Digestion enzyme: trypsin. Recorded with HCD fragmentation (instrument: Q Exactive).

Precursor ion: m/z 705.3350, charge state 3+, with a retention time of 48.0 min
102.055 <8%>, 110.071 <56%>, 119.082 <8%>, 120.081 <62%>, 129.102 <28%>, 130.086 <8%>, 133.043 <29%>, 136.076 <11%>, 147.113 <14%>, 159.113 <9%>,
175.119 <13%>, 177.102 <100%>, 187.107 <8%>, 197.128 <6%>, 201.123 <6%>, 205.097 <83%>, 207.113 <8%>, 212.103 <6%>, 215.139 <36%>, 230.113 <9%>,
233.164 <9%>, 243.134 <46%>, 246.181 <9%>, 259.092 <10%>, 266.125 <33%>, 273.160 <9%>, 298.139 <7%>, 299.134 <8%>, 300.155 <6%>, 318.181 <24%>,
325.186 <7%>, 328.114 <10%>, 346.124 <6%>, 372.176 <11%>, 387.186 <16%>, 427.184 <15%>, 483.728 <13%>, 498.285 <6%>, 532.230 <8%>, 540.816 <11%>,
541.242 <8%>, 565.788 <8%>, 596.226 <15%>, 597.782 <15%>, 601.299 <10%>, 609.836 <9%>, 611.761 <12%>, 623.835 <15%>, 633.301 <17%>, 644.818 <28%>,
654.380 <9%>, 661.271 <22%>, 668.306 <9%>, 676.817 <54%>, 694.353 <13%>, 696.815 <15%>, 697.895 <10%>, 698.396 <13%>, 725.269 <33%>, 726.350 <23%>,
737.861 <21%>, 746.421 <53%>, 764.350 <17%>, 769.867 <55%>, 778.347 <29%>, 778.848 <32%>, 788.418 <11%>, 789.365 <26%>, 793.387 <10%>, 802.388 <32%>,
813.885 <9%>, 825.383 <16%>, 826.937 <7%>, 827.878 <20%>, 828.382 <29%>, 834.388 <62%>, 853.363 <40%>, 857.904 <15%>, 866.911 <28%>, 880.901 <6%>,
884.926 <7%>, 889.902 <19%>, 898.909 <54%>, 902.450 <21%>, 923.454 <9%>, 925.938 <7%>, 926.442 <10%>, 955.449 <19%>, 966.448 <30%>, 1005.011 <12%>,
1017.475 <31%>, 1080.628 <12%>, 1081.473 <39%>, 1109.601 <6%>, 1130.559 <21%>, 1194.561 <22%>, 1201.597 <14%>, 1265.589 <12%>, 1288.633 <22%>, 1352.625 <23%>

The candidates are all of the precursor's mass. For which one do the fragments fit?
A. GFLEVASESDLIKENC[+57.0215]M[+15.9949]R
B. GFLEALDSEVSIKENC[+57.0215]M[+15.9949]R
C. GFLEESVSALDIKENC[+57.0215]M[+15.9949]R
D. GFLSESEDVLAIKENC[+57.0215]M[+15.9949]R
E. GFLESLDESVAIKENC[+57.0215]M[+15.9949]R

Choose C, GFLEESVSALDIKENC[+57.0215]M[+15.9949]R.

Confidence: very strong
Peak labels:
102.055: Imm-E
120.081: Imm-F
133.043: Imm-C(cam)
159.113: internal SV-CO
175.119: y(1)+
177.102: a(2)+
187.107: internal SV
205.097: b(2)+
215.139: internal LE-CO
243.134: internal LE
259.092: internal EE
300.155: internal ALD
318.181: b(3)+
328.114: internal EES-H2O
346.124: internal EES
372.176: internal LEE
387.186: internal SALD
427.184: y(6)++
483.728: y(7)++
532.230: y(8)-H2O++
541.242: y(8)++
596.226: y(4)+
597.782: y(9)++
601.299: y(10)-CH4SO++
633.301: y(10)++
644.818: y(11)-CH4SO++
661.271: y(5)-CH4SO+
668.306: y(11)-NH3++
676.817: y(11)++
694.353: y(12)-CH4SO++
725.269: y(5)+
726.350: y(12)++
769.867: y(13)++
789.365: y(6)-CH4SO+
802.388: y(14)-CH4SO++
825.383: y(14)-H2O++
834.388: y(14)++
853.363: y(6)+
866.911: y(15)-CH4SO++
889.902: y(15)-H2O++
898.909: y(15)++
902.450: y(7)-CH4SO+
923.454: y(16)-CH4SO++
955.449: y(16)++
966.448: y(7)+
1017.475: y(8)-CH4SO+
1081.473: y(8)+
1130.559: y(9)-CH4SO+
1194.561: y(9)+
1201.597: y(10)-CH4SO+
1265.589: y(10)+
1288.633: y(11)-CH4SO+
1352.625: y(11)+